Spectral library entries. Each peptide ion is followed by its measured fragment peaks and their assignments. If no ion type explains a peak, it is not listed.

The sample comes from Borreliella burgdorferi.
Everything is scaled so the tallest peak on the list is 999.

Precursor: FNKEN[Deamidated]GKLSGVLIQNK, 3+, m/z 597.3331
BEGIN PEAKS
101.071[63] [imm(Q)]
120.081[999] [imm(F)]
129.102[938] [y1-H2O]
130.086[107] [y1-NH3]
147.113[163] [y1]
186.124[62] [int. GK]
234.124[78] [a2]
242.150[71] [int. IQ]
243.109[64] [int. QN]
243.145[135] [y2-H2O]
244.130[213] [y2-NH3]
245.093[140] [b2-NH3]
261.156[343] [y2]
262.119[211] [b2]
270.181[61] [int. GVL]
337.151[72] [b6-H2O++]
354.177[75] [int. NKE-H2O]
357.214[132] [int. LSGV]
371.204[203] [y3-H2O]
372.188[285] [int. NKE]
389.215[252] [y3]
466.746[61] [b8++]
487.215[56] [int. NKEN[Deamidated]]
502.299[272] [y4]
519.257[116] [b4]
578.857[101] [y11++]
615.384[415] [y5]
634.285[91] [b5]
636.370[85] [y12++]
691.308[56] [b6]
691.886[92] [y13-H2O++]
692.389[110] [b13-H2O++]
700.892[79] [y13++]
701.394[112] [b13++]
714.452[87] [y6]
764.940[139] [y14++]
765.441[147] [y14++ isotope]
771.473[344] [y7]
819.403[115] [b7]
820.418[101] [b7 isotope]
821.960[56] [y15++]
858.506[661] [y8]
971.589[241] [y9]
1175.605[67] [b11]
END PEAKS
Posterior probability: 0.99